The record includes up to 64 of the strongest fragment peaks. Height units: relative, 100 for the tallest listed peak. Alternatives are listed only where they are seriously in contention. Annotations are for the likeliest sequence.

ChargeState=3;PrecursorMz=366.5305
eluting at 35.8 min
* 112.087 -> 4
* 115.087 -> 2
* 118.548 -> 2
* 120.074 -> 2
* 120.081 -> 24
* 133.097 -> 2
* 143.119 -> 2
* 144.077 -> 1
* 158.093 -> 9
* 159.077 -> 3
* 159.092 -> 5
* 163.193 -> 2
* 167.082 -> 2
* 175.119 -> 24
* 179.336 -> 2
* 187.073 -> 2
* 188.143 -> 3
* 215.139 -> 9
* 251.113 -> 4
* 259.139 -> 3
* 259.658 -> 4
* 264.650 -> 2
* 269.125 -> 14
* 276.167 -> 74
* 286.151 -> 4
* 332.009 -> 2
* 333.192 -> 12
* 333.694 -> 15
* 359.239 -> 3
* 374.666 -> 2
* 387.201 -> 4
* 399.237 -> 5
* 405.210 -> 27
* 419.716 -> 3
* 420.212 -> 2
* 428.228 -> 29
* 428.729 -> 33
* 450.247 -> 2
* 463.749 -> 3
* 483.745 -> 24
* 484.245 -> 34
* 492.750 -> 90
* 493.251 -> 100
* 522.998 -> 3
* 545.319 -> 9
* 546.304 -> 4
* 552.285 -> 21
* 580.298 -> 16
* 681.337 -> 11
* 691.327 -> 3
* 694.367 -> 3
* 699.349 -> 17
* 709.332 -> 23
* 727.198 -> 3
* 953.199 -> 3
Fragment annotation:
ion	m/z
Imm-R-NH3	112.087
Imm-F	120.081
y1-NH3	158.093
y1	175.119
a2	215.139
y2-NH3	259.139
b4-H2O(2+)	264.650
y2	276.167
int. Q[+0.9840]R	286.151
y3-H2O	387.201
b3	399.237
y3	405.210
y6-NH3(2+)	419.716
y6(2+)	428.228
y7-H2O(2+)	483.745
y7(2+)	492.750
y7(2+) iso1	493.251
b4	546.304
y4	552.285
y5-H2O	681.337
y5	699.349
Assignment: LQ[+0.9840]RFFETR (near certain, 99%)
Formula: C50H76N14O14 | Calculated mass: 1096.5665 Da | Matched intensity: 69% | Protein's organism: Homo sapiens | Observed mass: 1096.570 Da | Stretches of unproven order: none

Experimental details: Organism: Homo sapiens. Fragmented using HCD.